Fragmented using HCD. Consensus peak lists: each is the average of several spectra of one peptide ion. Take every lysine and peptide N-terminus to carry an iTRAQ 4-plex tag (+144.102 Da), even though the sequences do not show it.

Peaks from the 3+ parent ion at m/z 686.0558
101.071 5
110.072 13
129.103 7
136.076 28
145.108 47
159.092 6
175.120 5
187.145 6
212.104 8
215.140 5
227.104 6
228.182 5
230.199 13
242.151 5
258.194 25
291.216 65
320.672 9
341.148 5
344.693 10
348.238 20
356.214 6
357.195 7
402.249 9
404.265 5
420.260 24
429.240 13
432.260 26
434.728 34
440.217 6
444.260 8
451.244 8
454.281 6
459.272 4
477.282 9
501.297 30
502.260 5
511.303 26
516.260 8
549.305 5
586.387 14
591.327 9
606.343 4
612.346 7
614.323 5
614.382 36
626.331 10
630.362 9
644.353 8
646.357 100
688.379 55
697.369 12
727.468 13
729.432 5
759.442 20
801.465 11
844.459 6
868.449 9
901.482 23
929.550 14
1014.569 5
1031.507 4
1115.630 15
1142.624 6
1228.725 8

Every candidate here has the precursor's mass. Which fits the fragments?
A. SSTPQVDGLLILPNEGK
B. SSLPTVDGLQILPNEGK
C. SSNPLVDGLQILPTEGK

B fits best. Matched b and y ions stand at 8 for A, 14 for B and 3 for C.

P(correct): 99%
Matched peaks:
m/z 101.07: imm. Q
m/z 145.11: intact tag
m/z 291.22: y1
m/z 341.15: int. PNE
m/z 344.69: y5++
m/z 348.24: y2
m/z 404.27: a3
m/z 432.26: b3
m/z 459.27: y3-H2O
m/z 477.28: y3
m/z 511.30: b4-H2O
m/z 591.33: y4
m/z 612.35: b5-H2O
m/z 630.36: b5
m/z 688.38: y5
m/z 729.43: b6
m/z 801.47: y6
m/z 844.46: b7
m/z 901.48: b8
m/z 1014.57: b9
m/z 1142.62: b10